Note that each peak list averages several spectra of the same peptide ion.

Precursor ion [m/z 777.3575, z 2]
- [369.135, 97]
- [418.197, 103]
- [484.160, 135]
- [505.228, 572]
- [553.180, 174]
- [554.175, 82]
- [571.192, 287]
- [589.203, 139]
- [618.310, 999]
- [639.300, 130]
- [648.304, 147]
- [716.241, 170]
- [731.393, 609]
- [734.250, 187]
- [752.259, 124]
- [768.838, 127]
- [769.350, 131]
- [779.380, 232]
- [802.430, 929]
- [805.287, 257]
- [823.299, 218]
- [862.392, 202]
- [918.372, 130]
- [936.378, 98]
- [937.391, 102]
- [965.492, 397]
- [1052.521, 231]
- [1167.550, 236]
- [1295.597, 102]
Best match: EEQDSYAILSNER
Estimated confidence: almost certain
Elemental formula: C64H100N18O27 | Calculated mass: 1552.7005 Da | Explained intensity: 88% | Cleavages seen: 9 of 12 | Stretches of unproven order: N11-R13
Fragment ions: y3 at 418.197 | y4 at 505.228 | y5 at 618.310 | y6 at 731.393 | y7 at 802.430 | y8 at 965.492 | y9 at 1052.521 | y10 at 1167.550 | y11 at 1295.597 | y11^2 at 648.304 | b5 at 589.203 | b6 at 752.259 | b7 at 823.299 | b8 at 936.378 | y11-H2O^2 at 639.300 | b3-H2O at 369.135 | b4-H2O at 484.160 | b5-H2O at 571.192 | b6-H2O at 734.250 | b7-H2O at 805.287 | b8-H2O at 918.372 | p-NH3^2 at 768.838 | p-NH3^2+i at 769.350 | b8+i at 937.391

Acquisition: Source species: Zea mays. Fragmentation method: CID.